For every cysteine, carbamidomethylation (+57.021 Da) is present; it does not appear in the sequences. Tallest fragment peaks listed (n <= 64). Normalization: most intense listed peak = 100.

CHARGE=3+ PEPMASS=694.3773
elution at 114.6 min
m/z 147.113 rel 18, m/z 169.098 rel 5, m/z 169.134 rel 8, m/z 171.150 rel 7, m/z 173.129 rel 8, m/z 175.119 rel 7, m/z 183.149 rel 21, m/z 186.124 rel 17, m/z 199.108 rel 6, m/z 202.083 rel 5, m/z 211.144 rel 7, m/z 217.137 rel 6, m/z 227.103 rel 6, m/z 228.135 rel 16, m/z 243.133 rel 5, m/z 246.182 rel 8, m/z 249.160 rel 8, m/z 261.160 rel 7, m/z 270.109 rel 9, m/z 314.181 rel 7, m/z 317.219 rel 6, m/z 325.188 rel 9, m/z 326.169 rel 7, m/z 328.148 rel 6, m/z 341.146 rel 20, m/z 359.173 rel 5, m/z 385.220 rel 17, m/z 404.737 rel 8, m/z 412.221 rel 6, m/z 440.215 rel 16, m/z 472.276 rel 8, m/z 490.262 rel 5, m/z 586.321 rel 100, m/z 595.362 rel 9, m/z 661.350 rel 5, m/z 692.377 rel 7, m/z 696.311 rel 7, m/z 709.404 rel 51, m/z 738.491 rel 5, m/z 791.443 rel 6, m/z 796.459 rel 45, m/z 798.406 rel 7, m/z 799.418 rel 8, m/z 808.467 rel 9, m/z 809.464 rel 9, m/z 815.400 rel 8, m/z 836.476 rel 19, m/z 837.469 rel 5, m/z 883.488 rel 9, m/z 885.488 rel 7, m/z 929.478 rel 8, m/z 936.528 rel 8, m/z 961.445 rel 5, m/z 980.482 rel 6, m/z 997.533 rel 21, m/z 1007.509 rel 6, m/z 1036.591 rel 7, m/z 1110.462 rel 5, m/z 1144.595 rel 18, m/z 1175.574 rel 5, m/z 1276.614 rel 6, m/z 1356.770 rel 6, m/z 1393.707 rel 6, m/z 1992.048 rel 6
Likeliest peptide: GAGKAPLNVQFNSPLPGDAVK picked at isotope +1
Reliability: very likely
Formula: C93H150N26O28; Calculated mass: 2079.1113 Da; Explained intensity: 68%; Cleavages seen: 13 of 20; Protein: Filamin-B (FLNB, O75369); Species: Homo sapiens; Observed mass: 2080.110 Da (M+1 peak)
Marked peaks:
147.113,y1
169.098,int AP
183.149,int PL-CO
186.124,int GK
202.083,int NS
211.144,int PL
228.135,int LN
246.182,y2
270.109,int PGD
314.181,b4
317.219,y3
325.188,int PLN
341.146,int PGDA
385.220,b5
404.737,b9^2
412.221,int NSPL
440.215,int PGDAV
490.262,y10-H2O^2
586.321,y6
595.362,b7
692.377,b8-NH3
709.404,b8
791.443,b9-NH3
796.459,y8
808.467,b9
809.464,b9 isotope
883.488,y9
936.528,b10
997.533,y10
1144.595,y11

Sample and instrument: The sample was prepared from Homo sapiens. Sample details: material: colon mucosa biopsy; clinical group: rheumatoid arthritis, gastrointestinal healthy; method: label-free LC-MS/MS, Q Exactive Plus, positive DDA. Enzymatic digestion was performed using trypsin. The data were collected using HCD fragmentation.